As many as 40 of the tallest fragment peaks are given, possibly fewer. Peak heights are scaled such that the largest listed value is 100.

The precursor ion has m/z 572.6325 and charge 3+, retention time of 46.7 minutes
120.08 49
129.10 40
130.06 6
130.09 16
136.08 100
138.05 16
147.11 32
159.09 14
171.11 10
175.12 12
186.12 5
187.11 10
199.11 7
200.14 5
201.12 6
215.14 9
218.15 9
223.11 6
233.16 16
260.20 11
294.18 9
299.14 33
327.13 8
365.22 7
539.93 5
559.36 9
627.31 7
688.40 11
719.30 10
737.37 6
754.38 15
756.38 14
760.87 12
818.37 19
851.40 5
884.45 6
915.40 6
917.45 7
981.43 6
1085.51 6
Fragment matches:
ion	m/z
y1-H2O	129.10
y1-NH3	130.09
y1	147.11
imm W	159.09
y2	260.20
y4	559.36
y5	688.40
b8-CH4SO	851.40
b8	915.40
Matches: {"AM[+15.9949]VRDPDNLELWLK": "90%"}
Mods: oxidation on M2 | Chemical formula: C76H122N20O23S | Theoretical neutral mass: 1714.8712 Da | Explained intensity: 25% | Bonds covered: 5 of 13 | From protein: Oxaloacetate tautomerase FAHD1, mitochondrial (FAHD1, Q93ZE5) | Organism: Arabidopsis thaliana | Precursor neutral mass: 1714.876 Da

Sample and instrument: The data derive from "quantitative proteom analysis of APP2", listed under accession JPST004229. Taxon: Arabidopsis thaliana. Enzyme: trypsin. Precursors were fragmented using HCD; instrument: Orbitrap Exploris 480.